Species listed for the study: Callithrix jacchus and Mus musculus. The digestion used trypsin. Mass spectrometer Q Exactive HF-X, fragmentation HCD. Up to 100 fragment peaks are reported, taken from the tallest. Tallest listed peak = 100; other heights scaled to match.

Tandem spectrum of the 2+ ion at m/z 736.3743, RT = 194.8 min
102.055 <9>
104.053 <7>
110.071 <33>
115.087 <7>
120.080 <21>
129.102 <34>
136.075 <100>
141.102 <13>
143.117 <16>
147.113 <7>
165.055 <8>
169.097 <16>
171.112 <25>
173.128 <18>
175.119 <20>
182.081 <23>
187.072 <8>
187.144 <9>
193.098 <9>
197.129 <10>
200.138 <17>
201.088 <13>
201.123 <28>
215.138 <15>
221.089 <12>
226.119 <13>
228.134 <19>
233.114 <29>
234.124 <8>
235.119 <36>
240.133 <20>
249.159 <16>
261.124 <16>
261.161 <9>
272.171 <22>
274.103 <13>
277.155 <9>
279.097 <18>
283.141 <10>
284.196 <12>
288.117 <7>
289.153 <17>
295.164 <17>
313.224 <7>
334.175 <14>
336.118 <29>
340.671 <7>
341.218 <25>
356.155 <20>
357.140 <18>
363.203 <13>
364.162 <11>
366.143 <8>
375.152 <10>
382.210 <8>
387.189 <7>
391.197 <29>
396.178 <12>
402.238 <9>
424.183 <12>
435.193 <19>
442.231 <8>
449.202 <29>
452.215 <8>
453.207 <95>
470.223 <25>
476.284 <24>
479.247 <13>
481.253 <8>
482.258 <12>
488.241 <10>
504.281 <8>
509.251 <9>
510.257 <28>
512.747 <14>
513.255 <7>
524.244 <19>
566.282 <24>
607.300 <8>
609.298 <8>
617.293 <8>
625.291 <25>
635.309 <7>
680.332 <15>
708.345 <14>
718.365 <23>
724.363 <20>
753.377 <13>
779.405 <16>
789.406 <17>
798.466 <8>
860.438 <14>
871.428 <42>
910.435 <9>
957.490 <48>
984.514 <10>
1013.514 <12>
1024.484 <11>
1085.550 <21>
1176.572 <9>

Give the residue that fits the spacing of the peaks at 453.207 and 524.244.
The distance between the peaks is 71.037, which fits the residue mass of alanine (A), 71.037.

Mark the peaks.
356.155 -> y3 +HEA | 453.207 -> y4 +P | 524.244 -> y5 +A | 625.291 -> y6 +T | 724.363 -> y7 +V | 871.428 -> y8 +F | 984.514 -> y9 +I | 1085.550 -> y10 +T | 201.123 -> b2 +IS | 387.189 -> b4 +GE | 488.241 -> b5 +T | 201.088 -> y2-H2O | 435.193 -> y4-H2O | 240.133 -> b3-H2O | 470.223 -> b5-H2O | 173.128 -> a2 | 274.103 -> int. SGE | 288.117 -> int. GET | 364.162 -> int. PHE | 375.152 -> int. SGET | 102.055 -> E immonium | 110.071 -> H immonium | 120.080 -> F immonium

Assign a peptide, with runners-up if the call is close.
ISGETIFVTAPHEA
Probability: 99%
Close rivals: none

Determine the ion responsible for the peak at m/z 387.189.
What appears at m/z 387.189 is b4, namely the first 4 residues (ISGE), charge 1+.

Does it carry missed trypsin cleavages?
No missed cleavages.

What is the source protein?
Clathrin heavy chain 1 (Cltc, Q68FD5, Mus musculus), residues 298 to 311 (shared; other genes: 2).

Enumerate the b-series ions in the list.
b2, b4 and b5.